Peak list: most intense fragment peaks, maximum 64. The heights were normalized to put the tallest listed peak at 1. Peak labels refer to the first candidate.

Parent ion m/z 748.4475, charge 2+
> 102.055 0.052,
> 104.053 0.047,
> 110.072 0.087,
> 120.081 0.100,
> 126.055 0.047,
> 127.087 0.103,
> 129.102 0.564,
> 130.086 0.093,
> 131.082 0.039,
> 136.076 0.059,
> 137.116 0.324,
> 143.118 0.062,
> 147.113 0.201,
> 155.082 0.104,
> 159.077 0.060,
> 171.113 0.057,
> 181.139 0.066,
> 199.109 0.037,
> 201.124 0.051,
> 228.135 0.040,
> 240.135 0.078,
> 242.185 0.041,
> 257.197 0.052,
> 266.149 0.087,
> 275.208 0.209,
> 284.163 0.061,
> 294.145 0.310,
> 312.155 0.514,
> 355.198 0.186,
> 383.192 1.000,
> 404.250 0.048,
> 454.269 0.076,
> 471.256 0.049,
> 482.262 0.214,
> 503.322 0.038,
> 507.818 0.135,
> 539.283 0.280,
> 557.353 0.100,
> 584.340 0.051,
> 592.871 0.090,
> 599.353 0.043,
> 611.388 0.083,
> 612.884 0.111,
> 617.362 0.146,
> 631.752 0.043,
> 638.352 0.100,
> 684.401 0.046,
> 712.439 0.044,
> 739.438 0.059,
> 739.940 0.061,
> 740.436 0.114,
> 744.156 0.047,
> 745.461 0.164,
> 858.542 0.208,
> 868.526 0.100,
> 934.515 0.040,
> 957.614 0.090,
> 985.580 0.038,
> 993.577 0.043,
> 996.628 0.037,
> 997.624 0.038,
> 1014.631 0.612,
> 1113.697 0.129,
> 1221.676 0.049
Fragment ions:
383.19,b4+
1014.63,y9+
129.10,y1-H2O+
312.16,b3+
294.15,b3-H2O+
539.28,b6+
482.26,b5+
275.21,y2+
858.54,y7+
147.11,y1+
355.20,a4+
745.46,y6+
617.36,y5+
507.82,y9++
1113.70,y10+
557.35,y10++
638.35,b7+
130.09,y1-NH3+
592.87,y11++
957.61,y8+
454.27,a5+
143.12,int VA-CO
739.94,parent-NH3++
284.16,a3+
739.44,parent-H2O++
171.11,int VA
102.06,imm. E
257.20,y2-H2O+
201.12,int TV
471.26,int KNVE
1221.68,b12+
404.25,y3+
993.58,b10+
599.35,y5-H2O+
242.19,int IK
228.14,int AVG
503.32,y4+
997.62,y9-H2O+ 13C
996.63,y9-H2O+
Sequences that fit:
#1 (pyro)-QTVAVGVIKNVEKK, probability 99%
Precursor error: +2.3 ppm
Intensity explained: 76%
Backbone bonds with an ion: 11 of 13
Source protein: Elongation factor 1-alpha 2 (EEF1A2, Q05639)
Protein's organism: Homo sapiens
Precursor neutral mass: 1494.880 Da
Order taken from the database: Q1-V3

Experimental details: The specimen is from Homo sapiens. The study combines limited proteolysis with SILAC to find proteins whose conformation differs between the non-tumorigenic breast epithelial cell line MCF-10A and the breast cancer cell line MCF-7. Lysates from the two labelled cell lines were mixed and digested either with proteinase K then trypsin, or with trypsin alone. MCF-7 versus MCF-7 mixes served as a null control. The sample: strain: MCF-7; material: cell lysate; method: SILAC, Q Exactive; silac pair: MCF-7 vs MCF-7 control. The peptides come from proteins digested with trypsin. The experiment used HCD for fragmentation.